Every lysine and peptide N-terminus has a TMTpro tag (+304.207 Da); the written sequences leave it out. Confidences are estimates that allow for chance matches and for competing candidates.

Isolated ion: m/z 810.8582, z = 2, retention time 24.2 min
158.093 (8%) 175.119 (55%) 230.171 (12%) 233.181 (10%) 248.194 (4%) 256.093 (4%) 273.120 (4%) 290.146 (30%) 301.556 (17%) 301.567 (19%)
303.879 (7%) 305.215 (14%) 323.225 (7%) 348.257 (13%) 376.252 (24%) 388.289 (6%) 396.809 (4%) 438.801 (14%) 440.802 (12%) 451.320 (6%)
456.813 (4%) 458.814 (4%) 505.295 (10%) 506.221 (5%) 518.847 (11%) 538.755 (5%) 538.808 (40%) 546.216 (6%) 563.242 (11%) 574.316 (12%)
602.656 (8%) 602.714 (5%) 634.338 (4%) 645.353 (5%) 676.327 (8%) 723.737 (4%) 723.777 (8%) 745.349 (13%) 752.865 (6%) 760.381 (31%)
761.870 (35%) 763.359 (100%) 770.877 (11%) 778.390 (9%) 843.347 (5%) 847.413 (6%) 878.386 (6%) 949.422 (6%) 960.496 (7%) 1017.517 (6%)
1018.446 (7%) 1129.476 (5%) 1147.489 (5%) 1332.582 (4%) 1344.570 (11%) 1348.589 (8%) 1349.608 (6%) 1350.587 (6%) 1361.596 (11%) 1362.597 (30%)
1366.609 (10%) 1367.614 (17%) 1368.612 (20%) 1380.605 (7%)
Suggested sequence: AES(ph)ADSLGSEDR
Est. probability: 99%
Also possible: nothing close
Molecular formula: C55[13C]7H103N16[15N]2O30P
Precursor mass error: +1.1 ppm
Explained intensity: 53%
Source protein: Anillin (Anln, Q8K298)
Position in protein: 651-662
Precursor neutral mass: 1619.702 Da
Peaks accounted for:
158.093  y1-NH3
175.119  y1
273.120  y2-NH3
290.146  y2
305.215  tag ion
348.257  a1
376.252  b1
505.295  b2
506.221  y4
546.216  y5-NH3
563.242  y5
574.316  b3-H3PO4
645.353  b4-H3PO4
676.327  y6
745.349  y7-H2O
760.381  b5-H3PO4
761.870  prec-H3PO4++
763.359  y7
847.413  b6-H3PO4
878.386  y8
949.422  y9
960.496  b7-H3PO4
1017.517  b8-H3PO4
1018.446  y10-H3PO4
1147.489  y11-H3PO4

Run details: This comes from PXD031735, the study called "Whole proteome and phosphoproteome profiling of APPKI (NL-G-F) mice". The sample was obtained from Mus musculus. Sample details: material: brain. The protease used was trypsin. MS/MS on Q Exactive HF, fragmentation by HCD.